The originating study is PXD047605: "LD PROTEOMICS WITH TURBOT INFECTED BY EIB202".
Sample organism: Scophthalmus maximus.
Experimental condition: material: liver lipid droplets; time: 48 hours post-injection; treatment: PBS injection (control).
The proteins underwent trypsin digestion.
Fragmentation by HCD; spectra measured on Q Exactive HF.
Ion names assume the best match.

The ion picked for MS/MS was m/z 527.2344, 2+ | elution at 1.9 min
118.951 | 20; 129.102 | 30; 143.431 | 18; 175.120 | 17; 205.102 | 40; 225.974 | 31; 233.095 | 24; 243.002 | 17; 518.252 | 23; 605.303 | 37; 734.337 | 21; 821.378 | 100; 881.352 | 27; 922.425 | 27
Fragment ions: {"175.120": "y1", "205.102": "a2", "233.095": "b2", "605.303": "y5", "821.378": "y7", "922.425": "y8"}
Putative peptide: MTSESTNQR
Confidence in the match: confident
PTMs: none
Theoretical neutral mass: 1052.4557 Da
Share of listed intensity explained: 57%
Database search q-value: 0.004
Neutral mass: 1052.454 Da
Stretches of unproven order: S3-E4, S5-Q8